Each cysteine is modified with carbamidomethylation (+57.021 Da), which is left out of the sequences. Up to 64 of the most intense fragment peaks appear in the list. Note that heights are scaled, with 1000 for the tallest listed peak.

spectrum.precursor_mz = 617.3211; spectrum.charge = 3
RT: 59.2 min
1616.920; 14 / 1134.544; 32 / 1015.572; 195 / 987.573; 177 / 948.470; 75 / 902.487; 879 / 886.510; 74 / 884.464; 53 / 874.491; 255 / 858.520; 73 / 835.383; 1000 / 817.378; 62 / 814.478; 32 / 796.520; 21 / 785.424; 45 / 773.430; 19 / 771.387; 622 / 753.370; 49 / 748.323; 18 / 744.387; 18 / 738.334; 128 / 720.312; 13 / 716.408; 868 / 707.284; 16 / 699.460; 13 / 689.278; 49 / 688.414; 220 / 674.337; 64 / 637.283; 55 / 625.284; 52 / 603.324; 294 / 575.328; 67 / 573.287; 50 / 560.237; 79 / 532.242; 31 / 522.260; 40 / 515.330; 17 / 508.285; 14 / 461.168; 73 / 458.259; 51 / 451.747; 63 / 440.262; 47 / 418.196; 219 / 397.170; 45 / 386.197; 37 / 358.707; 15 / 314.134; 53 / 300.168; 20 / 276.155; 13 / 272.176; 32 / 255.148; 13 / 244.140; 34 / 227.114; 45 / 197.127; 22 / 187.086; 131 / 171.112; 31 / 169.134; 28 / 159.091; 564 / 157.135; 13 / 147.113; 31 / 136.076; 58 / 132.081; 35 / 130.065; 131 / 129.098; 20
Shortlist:
1. SRPVYIWLPTDM(+15.99)VEK | 0.99
PTMs: oxidation on M12
Chemical formula: C85H132N20O24S
Precursor mass error: -1.6 ppm
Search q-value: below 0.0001
From protein: Pyruvate decarboxylase (SMACR_03488, A0A8S8ZJ11)
Protein's organism: Sordaria macrospora
Interpreted peaks:
1616.920; 14 (?) / 1134.544; 32 (y9) / 1015.572; 195 (b8) / 987.573; 177 (a8) / 948.470; 75 (y8) / 902.487; 879 (b7) / 886.510; 74 (?) / 884.464; 53 (?) / 874.491; 255 (a7) / 858.520; 73 (?) / 835.383; 1000 (y7) / 817.378; 62 (y7-18) / 814.478; 32 (?) / 796.520; 21 (?) / 785.424; 45 (?) / 773.430; 19 (?) / 771.387; 622 (y7-64) / 753.370; 49 (?) / 748.323; 18 (?) / 744.387; 18 (?) / 738.334; 128 (y6) / 720.312; 13 (?) / 716.408; 868 (b6) / 707.284; 16 (?) / 699.460; 13 (?) / 689.278; 49 (int. PTDM(+15.99)VE) / 688.414; 220 (a6) / 674.337; 64 (y6-64) / 637.283; 55 (y5) / 625.284; 52 (?) / 603.324; 294 (b5) / 575.328; 67 (a5) / 573.287; 50 (y5-64) / 560.237; 79 (int. PTDM(+15.99)V) / 532.242; 31 (?) / 522.260; 40 (y4) / 515.330; 17 (?) / 508.285; 14 (b8^2) / 461.168; 73 (int. PTDM(+15.99)) / 458.259; 51 (y4-64) / 451.747; 63 (b7^2) / 440.262; 47 (b4) / 418.196; 219 (y7^2) / 397.170; 45 (?) / 386.197; 37 (y7-64^2) / 358.707; 15 (b6^2) / 314.134; 53 (int. PTD) / 300.168; 20 (int. IW) / 276.155; 13 (y2) / 272.176; 32 (int. IW-28) / 255.148; 13 (?) / 244.140; 34 (b2) / 227.114; 45 (b2-17) / 197.127; 22 (int. PV) / 187.086; 131 (?) / 171.112; 31 (?) / 169.134; 28 (int. PV-28) / 159.091; 564 (imm(W)) / 157.135; 13 (?) / 147.113; 31 (y1) / 136.076; 58 (imm(Y)) / 132.081; 35 (?) / 130.065; 131 (?) / 129.098; 20 (?)

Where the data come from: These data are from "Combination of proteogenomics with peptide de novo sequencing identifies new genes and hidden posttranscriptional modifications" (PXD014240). The sample analysed here came from Sordaria macrospora. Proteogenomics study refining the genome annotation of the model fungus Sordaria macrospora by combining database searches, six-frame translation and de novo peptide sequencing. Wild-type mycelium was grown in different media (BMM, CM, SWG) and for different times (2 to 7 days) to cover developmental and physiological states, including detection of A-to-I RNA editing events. Experimental condition: strain: R19027 (wild type); genotype: wild type; genome: PRJNA391581; material: mycelium; time: 7 days; medium: BMM liquid medium; method: trypsin digestion, pH 8. The protease used was trypsin.